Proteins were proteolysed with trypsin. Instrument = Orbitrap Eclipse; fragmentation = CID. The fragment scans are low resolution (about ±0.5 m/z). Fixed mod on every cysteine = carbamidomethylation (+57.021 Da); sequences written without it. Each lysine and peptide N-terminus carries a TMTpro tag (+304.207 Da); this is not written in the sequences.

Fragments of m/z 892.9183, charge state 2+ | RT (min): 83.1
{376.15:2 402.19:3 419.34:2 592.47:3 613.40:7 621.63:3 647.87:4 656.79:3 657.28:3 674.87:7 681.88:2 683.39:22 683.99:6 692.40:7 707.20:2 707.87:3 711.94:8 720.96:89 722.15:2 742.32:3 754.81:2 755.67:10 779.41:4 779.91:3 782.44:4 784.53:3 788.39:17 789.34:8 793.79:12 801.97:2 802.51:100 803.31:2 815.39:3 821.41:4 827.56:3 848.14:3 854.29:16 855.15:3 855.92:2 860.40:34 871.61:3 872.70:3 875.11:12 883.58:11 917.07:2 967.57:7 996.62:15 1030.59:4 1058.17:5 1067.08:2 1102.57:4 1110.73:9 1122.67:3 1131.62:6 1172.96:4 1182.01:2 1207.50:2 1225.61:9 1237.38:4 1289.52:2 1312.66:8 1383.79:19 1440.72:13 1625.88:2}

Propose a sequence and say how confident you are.
ASEYQLNDSAGYY
Certainty: confident

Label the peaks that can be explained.
376.15 -> b1 | 402.19 -> y3 | 592.47 -> b3 | 657.28 -> y6-H2O | 755.67 -> b4 | 883.58 -> b5 | 996.62 -> b6 | 1030.59 -> y9 | 1110.73 -> b7 | 1207.50 -> b8-H2O | 1225.61 -> b8 | 1312.66 -> b9 | 1383.79 -> b10 | 1440.72 -> b11

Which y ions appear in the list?
y3 and y9.

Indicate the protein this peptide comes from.
Guanine nucleotide-binding protein G(t) subunit alpha-1 (Gnat1, P20612), residues 139 to 151.

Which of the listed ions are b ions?
b1, b3, b4, b5, b6, b7, b8, b9, b10 and b11.